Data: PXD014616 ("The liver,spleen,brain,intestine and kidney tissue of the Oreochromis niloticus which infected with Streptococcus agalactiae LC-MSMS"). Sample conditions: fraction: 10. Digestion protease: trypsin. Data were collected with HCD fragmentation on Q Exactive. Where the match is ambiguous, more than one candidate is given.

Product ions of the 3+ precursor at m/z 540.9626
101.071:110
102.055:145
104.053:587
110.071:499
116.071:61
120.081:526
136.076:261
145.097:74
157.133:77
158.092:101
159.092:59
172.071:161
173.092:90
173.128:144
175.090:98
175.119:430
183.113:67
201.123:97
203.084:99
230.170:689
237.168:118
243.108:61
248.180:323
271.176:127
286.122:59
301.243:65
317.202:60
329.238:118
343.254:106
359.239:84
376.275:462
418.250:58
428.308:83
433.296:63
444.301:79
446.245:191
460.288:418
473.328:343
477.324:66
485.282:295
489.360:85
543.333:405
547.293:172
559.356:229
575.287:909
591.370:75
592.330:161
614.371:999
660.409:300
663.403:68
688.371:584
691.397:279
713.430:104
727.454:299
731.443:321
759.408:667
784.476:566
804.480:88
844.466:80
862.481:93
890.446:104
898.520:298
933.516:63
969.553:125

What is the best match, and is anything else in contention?
* [TMT6plex]-SEEIAMATVTALR | confident, 99%

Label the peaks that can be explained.
y(1) at 175.119; y(3) at 359.239; y(4) at 460.288; y(5) at 559.356; y(6) at 660.409; y(7) at 731.443; y(8) at 862.481; y(9) at 933.516; b(1) at 317.202; b(2) at 446.245; b(3) at 575.287; b(4) at 688.371; b(5) at 759.408; b(6) at 890.446; y(1)-NH3 at 158.092; y(2)-NH3 at 271.176; y(7)-H2O at 713.430; y(8)-H2O at 844.466; a(2) at 418.250; a(3) at 547.293; E immonium at 102.055; M immonium at 104.053; cleaved tag at 230.170